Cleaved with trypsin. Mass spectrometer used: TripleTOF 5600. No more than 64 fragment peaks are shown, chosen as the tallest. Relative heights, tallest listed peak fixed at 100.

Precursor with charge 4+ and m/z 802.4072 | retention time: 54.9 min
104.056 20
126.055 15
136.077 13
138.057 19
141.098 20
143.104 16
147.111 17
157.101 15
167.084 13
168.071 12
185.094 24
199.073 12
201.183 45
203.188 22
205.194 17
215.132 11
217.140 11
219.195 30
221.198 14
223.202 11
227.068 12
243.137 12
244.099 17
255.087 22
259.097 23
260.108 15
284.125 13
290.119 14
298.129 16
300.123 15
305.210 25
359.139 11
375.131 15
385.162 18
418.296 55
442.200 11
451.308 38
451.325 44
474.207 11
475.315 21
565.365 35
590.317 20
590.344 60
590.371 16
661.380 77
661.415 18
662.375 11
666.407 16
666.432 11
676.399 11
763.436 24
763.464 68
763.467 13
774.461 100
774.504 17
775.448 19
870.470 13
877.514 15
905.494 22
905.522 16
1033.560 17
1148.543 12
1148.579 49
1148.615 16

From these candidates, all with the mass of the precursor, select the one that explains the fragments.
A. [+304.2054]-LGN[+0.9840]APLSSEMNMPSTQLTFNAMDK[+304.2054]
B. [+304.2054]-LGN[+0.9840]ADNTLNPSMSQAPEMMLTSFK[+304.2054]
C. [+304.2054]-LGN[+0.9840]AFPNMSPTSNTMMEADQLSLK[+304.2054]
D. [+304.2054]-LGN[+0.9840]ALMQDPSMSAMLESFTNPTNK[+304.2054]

[+304.2054]-LGN[+0.9840]ALMQDPSMSAMLESFTNPTNK[+304.2054], listed as D.

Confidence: near certain, 99%
Interpreted peaks: 774.461 (b5) | 661.380 (b4) | 763.464 (y4) | 590.344 (b3) | 418.296 (b1) | 1148.579 (b8) | 451.325 (y1) | 565.365 (y2) | 305.210 (cleaved tag) | 185.094 (int(PS)) | 905.494 (b6) | 475.315 (b2) | 1033.560 (b7) | 666.407 (y3) | 877.514 (y5) | 375.131 (int(MQD))